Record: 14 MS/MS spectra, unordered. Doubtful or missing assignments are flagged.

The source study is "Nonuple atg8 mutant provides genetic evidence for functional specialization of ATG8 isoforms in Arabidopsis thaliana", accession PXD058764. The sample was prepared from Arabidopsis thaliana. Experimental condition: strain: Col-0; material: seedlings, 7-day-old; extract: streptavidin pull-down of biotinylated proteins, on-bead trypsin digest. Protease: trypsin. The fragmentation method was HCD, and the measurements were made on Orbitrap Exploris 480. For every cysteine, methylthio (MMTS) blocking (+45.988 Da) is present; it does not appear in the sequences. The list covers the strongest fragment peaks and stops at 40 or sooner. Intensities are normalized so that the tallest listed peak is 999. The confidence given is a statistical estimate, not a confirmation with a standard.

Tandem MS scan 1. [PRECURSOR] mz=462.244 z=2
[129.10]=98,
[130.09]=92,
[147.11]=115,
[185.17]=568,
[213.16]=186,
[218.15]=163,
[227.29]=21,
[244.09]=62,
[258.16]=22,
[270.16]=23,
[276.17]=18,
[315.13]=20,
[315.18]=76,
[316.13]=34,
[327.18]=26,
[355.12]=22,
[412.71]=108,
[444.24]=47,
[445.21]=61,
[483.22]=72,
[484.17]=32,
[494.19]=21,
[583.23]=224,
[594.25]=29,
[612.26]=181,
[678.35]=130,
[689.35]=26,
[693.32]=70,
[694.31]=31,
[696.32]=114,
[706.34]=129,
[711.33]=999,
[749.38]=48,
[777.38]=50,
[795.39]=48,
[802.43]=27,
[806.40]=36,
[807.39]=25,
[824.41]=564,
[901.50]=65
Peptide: VLVENEAK and a sodium ion in place of a proton (+21.982 Da), position not fixed by the fragments
Assignment confidence: high, 90%
Competing matches: none close
Fragment ions: 147.11 (y1), 218.15 (y2), 612.26 (y5), 711.33 (y6), 824.41 (y7), 412.71 (y7²⁺), 213.16 (b2), 706.34 (b6), 777.38 (b7), 129.10 (y1-H2O), 130.09 (y1-NH3), 594.25 (y5-H2O), 693.32 (y6-H2O), 806.40 (y7-H2O), 807.39 (y7-NH3), 185.17 (a2), 678.35 (a6), 749.38 (a7), 244.09 (internal NE), 315.13 (internal NEA), 494.19 (internal VE[Cation:Na]NE)

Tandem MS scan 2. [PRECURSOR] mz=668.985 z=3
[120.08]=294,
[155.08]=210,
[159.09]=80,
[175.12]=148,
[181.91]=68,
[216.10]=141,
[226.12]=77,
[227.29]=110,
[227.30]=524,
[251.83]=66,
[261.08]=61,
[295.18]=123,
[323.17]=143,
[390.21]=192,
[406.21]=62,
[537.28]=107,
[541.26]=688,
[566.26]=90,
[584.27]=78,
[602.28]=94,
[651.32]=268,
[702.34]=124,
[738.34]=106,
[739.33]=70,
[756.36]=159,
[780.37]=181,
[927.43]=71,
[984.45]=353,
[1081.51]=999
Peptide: SQN[Deamidated]GLTPGPAPGFENFAGSR
Assignment confidence: high, 90%
Competing matches: none close
Fragment ions: 175.12 (y1), 390.21 (y4), 537.28 (y5), 651.32 (y6), 780.37 (y7), 927.43 (y8), 984.45 (y9), 1081.51 (y10), 541.26 (y10²⁺), 702.34 (y14²⁺), 216.10 (b2), 602.28 (b6), 756.36 (b8), 584.27 (b6-H2O), 738.34 (b8-H2O), 739.33 (b8-NH3), 155.08 (internal PG), 226.12 (internal GPA), 323.17 (internal PGPA), 120.08 (imm F)

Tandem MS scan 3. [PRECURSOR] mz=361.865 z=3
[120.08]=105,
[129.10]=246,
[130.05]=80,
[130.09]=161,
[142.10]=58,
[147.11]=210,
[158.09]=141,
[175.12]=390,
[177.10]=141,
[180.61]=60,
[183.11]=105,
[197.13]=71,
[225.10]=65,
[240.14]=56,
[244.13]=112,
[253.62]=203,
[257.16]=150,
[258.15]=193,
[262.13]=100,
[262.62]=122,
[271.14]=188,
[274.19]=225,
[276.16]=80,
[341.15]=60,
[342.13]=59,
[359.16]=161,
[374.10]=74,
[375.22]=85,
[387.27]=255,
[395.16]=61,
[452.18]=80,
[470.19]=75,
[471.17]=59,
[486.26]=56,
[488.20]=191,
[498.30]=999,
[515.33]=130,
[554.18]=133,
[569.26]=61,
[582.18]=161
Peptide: KDDE[Dehydrated]VQIVR
Assignment confidence: moderate, 75%
Competing matches: KDD[Dehydrated]EVQIVR [very low, 5%]
Same sequence; the site is what is uncertain.
Fragment ions for the leading candidate: 175.12 (y1), 274.19 (y2), 387.27 (y3), 515.33 (y4), 244.13 (b2), 359.16 (b3), 470.19 (b4), 569.26 (b5), 158.09 (y1-NH3), 257.16 (y2-NH3), 498.30 (y4-NH3), 341.15 (b3-H2O), 342.13 (b3-NH3), 452.18 (b4-H2O)

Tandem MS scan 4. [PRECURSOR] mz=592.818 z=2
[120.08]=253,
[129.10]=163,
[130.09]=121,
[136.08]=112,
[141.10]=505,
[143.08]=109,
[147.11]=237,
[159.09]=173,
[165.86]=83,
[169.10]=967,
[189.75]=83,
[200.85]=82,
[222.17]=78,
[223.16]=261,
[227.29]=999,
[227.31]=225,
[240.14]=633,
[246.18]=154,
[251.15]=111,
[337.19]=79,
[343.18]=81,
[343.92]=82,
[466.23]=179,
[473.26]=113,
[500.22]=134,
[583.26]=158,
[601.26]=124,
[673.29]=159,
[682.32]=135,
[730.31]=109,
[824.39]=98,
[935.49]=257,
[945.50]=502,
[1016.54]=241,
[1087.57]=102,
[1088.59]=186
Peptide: PAAPSWETVVK
Assignment confidence: very high, 99%
Competing matches: none close
Fragment ions: 147.11 (y1), 246.18 (y2), 945.50 (y8), 473.26 (y8²⁺), 1016.54 (y9), 1087.57 (y10), 169.10 (b2), 240.14 (b3), 337.19 (b4), 129.10 (y1-H2O), 130.09 (y1-NH3), 141.10 (a2), 143.08 (internal AA), 500.22 (internal PSWE), 601.26 (internal PSWET), 159.09 (imm W)

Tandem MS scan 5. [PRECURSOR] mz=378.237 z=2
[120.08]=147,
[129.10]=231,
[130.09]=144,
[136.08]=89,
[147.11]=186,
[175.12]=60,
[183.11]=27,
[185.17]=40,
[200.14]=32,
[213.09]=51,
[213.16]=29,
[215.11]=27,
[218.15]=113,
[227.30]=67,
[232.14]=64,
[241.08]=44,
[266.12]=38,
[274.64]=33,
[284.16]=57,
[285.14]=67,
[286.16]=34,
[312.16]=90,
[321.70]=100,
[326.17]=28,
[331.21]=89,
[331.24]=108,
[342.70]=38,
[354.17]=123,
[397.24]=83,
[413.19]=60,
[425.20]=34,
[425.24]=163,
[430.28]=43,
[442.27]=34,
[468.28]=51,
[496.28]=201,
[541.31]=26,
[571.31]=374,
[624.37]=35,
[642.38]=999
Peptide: IVTE[Dehydrated]LAK
Assignment confidence: low, 50%
Competing matches: IVT[Dehydrated]ELAK [low, 40%]
Same sequence; the site is what is uncertain.
Fragment ions for the leading candidate: 147.11 (y1), 218.15 (y2), 331.24 (y3), 442.27 (y4), 642.38 (y6), 321.70 (y6²⁺), 213.16 (b2), 425.24 (b4), 129.10 (y1-H2O), 130.09 (y1-NH3), 200.14 (y2-H2O), 624.37 (y6-H2O), 185.17 (a2), 397.24 (a4), 213.09 (internal TE[Dehydrated]), 312.16 (internal VTE[Dehydrated]), 326.17 (internal TE[Dehydrated]L)

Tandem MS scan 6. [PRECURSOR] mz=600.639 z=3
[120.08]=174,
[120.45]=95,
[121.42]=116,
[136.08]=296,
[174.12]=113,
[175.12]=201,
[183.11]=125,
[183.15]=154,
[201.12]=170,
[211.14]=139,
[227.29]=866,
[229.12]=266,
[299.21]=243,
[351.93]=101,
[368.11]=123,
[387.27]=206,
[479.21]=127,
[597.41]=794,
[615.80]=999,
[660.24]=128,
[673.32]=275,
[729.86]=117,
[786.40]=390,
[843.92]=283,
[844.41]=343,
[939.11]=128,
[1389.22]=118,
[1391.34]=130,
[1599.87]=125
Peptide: LDLIDPYTCTPLIVR + a sodium ion in place of a proton (+21.982 Da) (site open)
Assignment confidence: high, 90%
Competing matches: none close
Fragment ions: 175.12 (y1), 387.27 (y3), 597.41 (y5), 299.21 (y5²⁺), 673.32 (y11²⁺), 729.86 (y12²⁺), 786.40 (y13²⁺), 843.92 (y14²⁺), 229.12 (b2), 201.12 (a2), 183.15 (internal PL-CO), 211.14 (internal PL), 479.21 (internal DLID[Cation:Na]), 136.08 (imm Y), 844.41 (y14²⁺ M+1)

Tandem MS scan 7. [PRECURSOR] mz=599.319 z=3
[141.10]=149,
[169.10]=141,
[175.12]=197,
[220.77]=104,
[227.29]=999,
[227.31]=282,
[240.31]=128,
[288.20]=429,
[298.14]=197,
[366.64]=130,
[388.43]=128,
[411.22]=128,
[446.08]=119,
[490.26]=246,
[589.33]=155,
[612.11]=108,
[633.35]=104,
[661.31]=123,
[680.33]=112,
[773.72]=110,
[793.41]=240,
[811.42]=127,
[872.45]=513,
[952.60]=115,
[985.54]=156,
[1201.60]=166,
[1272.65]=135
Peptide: IPAEIASEIET[Dehydrated]AVSDLR
Assignment confidence: low, 55%
Competing matches: IPAEIASEIE[Dehydrated]TAVSDLR [very low, 30%]
Same sequence; the site is what is uncertain.
Fragment ions for the leading candidate: 175.12 (y1), 288.20 (y2), 490.26 (y4), 589.33 (y5), 872.45 (y8), 985.54 (y9), 1201.60 (y11), 1272.65 (y12), 793.41 (y15²⁺), 411.22 (b4), 811.42 (b8), 141.10 (internal PA-CO), 169.10 (internal PA), 298.14 (internal PAE)

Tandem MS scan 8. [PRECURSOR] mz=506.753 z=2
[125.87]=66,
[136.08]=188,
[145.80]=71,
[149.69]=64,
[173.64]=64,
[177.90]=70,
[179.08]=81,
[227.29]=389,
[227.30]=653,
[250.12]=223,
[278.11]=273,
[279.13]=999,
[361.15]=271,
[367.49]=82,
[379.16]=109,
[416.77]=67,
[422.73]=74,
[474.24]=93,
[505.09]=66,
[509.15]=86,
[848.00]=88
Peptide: NYTLLEPY
Assignment confidence: low, 50%
Competing matches: none close
Fragment ions: 279.13 (y2), 278.11 (b2), 379.16 (b3), 361.15 (b3-H2O), 474.24 (b4-H2O), 250.12 (a2), 136.08 (imm Y)

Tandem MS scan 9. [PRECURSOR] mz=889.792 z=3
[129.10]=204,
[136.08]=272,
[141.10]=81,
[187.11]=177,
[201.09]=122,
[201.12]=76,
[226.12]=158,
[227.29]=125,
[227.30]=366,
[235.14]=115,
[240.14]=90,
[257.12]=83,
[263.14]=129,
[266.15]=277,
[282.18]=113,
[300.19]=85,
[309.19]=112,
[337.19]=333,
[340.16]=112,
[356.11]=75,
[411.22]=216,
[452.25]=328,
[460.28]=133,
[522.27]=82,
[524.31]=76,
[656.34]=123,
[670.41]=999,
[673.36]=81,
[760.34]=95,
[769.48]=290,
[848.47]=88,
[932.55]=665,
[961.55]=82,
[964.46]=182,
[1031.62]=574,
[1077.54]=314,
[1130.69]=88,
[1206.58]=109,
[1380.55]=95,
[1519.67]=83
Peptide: KLGNSSS[Phospho]PLLEEDSVVYVPIAEIK
Assignment confidence: low, 55%
Competing matches: KLGNSS[Phospho]SPLLEEDSVVYVPIAEIK [very low, 15%]; KLGNS[Phospho]SSPLLEEDSVVYVPIAEIK [very low, 15%]
Same sequence; the site is what is uncertain.
Fragment ions for the leading candidate: 460.28 (y4), 670.41 (y6), 769.48 (y7), 932.55 (y8), 1031.62 (y9), 1130.69 (y10), 964.46 (b9), 1077.54 (b10), 1206.58 (b11), 129.10 (y1-H2O), 282.18 (b3-NH3), 141.10 (b3-H2O²⁺), 656.34 (b7-H3PO4), 1519.67 (b14-H2O), 760.34 (b14-H2O²⁺), 187.11 (internal SV), 201.09 (internal AE), 235.14 (internal VY-CO), 263.14 (internal VY), 411.22 (internal PIAE), 524.31 (internal PIAEI), 136.08 (imm Y)

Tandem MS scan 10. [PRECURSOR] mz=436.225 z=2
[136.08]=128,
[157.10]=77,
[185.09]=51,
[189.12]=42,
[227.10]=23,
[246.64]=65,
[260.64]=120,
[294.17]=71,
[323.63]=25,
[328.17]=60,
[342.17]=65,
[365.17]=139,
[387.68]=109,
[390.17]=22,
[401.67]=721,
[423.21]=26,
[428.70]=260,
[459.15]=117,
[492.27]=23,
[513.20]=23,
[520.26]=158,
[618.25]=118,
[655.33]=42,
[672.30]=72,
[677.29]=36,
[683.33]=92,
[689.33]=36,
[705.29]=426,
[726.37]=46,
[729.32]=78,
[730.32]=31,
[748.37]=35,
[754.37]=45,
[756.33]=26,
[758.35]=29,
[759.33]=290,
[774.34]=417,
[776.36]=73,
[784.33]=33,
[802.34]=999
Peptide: RHPEYAV
Assignment confidence: very low, 25%
Competing matches: none close
Fragment ions: 189.12 (y2), 294.17 (b2), 520.26 (b4), 260.64 (b4²⁺), 683.33 (b5), 342.17 (b5²⁺), 754.37 (b6), 492.27 (a4), 655.33 (a5), 726.37 (a6), 136.08 (imm Y)

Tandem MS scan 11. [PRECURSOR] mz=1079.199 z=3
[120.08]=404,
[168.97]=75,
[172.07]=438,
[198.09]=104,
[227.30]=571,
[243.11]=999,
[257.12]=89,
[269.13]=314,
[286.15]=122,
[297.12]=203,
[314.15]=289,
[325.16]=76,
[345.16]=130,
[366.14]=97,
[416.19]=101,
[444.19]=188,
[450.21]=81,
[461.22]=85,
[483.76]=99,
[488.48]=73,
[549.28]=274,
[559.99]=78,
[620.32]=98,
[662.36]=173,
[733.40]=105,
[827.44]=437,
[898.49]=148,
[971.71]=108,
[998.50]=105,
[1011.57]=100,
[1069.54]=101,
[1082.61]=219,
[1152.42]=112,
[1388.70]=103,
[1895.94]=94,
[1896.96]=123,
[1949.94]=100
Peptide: VWQ[Deamidated]FDEAIMCVAWNPLSRLPVLAVAM[Oxidation]GR
Assignment confidence: very low, 35%
Competing matches: VWQFDEAIMCVAWN[Deamidated]PLSRLPVLAVAM[Oxidation]GR [very low, 10%]; VWQFDEAIMCVAWNPLSRLPVLAVAM[Oxidation]GR picked at isotope +1 [very low, 10%]
The extra dalton could be deamidation or an isotope peak.
Fragment ions for the leading candidate: 450.21 (y4), 549.28 (y5), 620.32 (y6), 733.40 (y7), 898.49 (y16²⁺), 286.15 (b2), 120.08 (imm F)

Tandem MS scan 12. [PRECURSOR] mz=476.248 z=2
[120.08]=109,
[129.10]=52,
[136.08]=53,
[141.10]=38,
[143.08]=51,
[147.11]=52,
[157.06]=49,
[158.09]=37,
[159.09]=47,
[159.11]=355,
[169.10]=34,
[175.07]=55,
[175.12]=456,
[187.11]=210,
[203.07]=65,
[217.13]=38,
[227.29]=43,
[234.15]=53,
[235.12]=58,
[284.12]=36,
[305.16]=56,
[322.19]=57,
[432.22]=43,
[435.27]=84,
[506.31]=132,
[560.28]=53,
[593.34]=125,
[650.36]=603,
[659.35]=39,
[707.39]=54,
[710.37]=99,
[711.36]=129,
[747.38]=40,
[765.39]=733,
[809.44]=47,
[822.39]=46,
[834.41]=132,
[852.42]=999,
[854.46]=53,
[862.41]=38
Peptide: VSDGSALFR
Assignment confidence: very high, 99%
Competing matches: none close
Fragment ions: 175.12 (y1), 322.19 (y2), 435.27 (y3), 506.31 (y4), 593.34 (y5), 650.36 (y6), 765.39 (y7), 852.42 (y8), 187.11 (b2), 158.09 (y1-NH3), 305.16 (y2-NH3), 747.38 (y7-H2O), 834.41 (y8-H2O), 169.10 (b2-H2O), 284.12 (b3-H2O), 159.11 (a2), 175.07 (internal SD-CO), 203.07 (internal SD), 120.08 (imm F)

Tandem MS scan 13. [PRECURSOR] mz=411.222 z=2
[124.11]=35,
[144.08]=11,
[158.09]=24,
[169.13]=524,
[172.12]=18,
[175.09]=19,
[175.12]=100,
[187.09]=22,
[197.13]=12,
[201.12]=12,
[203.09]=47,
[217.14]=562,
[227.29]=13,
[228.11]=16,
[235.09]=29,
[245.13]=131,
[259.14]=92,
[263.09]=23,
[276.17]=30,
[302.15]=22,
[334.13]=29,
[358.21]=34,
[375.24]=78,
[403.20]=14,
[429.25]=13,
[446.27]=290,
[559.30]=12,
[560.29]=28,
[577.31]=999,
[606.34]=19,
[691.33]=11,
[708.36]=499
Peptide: IMMAVTR
Assignment confidence: very high, 99%
Competing matches: none close
Fragment ions: 175.12 (y1), 276.17 (y2), 375.24 (y3), 446.27 (y4), 577.31 (y5), 708.36 (y6), 245.13 (b2), 158.09 (y1-NH3), 259.14 (y2-NH3), 358.21 (y3-NH3), 429.25 (y4-NH3), 559.30 (y5-H2O), 560.29 (y5-NH3), 691.33 (y6-NH3), 217.14 (a2), 175.09 (internal MA-CO), 201.12 (internal VT), 203.09 (internal MA), 235.09 (internal MM-CO), 263.09 (internal MM), 302.15 (internal MAV), 334.13 (internal MMA), 403.20 (internal MAVT)

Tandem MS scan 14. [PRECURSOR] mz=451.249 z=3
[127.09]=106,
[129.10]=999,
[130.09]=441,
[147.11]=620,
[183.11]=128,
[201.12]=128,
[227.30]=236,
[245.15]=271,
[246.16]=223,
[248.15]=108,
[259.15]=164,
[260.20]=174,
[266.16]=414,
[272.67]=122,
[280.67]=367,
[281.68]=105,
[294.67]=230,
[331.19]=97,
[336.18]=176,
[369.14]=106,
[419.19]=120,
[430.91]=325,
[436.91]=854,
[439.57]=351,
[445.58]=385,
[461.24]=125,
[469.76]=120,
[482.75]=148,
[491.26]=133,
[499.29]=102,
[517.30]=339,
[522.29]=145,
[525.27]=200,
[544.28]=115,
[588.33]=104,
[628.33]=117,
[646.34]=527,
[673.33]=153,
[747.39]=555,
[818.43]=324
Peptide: HKPK[Carbamyl]ATEEQLK
Assignment confidence: high, 85%
Competing matches: none close
Fragment ions: 147.11 (y1), 260.20 (y2), 517.30 (y4), 646.34 (y5), 747.39 (y6), 818.43 (y7), 266.16 (b2), 482.75 (b8²⁺), 129.10 (y1-H2O), 130.09 (y1-NH3), 499.29 (y4-H2O), 628.33 (y5-H2O), 248.15 (b2-H2O), 588.33 (b5-NH3), 294.67 (b5-NH3²⁺), 445.58 (precursor-NH3³⁺)